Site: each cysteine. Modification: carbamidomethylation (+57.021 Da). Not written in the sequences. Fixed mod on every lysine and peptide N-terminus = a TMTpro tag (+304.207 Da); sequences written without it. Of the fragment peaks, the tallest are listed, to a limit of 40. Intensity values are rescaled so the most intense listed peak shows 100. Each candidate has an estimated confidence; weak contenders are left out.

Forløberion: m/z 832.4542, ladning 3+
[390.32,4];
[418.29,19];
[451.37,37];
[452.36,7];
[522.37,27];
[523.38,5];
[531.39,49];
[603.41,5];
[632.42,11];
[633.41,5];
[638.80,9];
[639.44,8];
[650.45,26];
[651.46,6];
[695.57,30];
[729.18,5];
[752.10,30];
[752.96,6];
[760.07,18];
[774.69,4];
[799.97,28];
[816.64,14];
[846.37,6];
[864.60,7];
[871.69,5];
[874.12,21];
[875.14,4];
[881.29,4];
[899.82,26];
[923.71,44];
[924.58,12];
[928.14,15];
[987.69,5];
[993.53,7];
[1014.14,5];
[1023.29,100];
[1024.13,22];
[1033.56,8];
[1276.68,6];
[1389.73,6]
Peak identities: 1023.29: b15++ | 923.71: b13++ | 451.37: y1 | 695.57: b9++ | 752.10: b10++ | 522.37: y2 | 650.45: y3 | 874.12: b12++ | 816.64: b11++ | 632.42: y3-H2O | 638.80: b8++ | 864.60: y5 | 452.36: y1 13C | 993.53: y6 | 651.46: y3 13C | 1389.73: b9 | 1276.68: b8 | 523.38: y2 13C | 603.41: b7++ | 987.69: b14++ | 1014.14: b15-H2O++
Peptide: QYNSFNFALLEDVQAK
Match probability: 90%
Mods: only the fixed ones
Monoisotopic mass: 2494.3353 Da
Precursor mass error: +2.2 ppm
Explained intensity: 62%
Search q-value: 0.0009
Species: Homo sapiens
Measured neutral mass: 2494.341 Da

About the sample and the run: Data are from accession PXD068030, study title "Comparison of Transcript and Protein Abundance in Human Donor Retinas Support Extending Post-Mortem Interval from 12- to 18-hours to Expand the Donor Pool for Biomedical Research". Taxon: Homo sapiens. Experimental condition: material: retina (macular punch inferior to fovea); mixed in multiplex: post-mortem interval 12 h and 18 h, 7 donors; fraction: high pH fraction 30% acetonitrile. The protein sample was treated with trypsin for digestion. Mass spectrometer Orbitrap Eclipse, fragmentation CID. Low-resolution MS/MS; allow 0.5 m/z on fragment masses.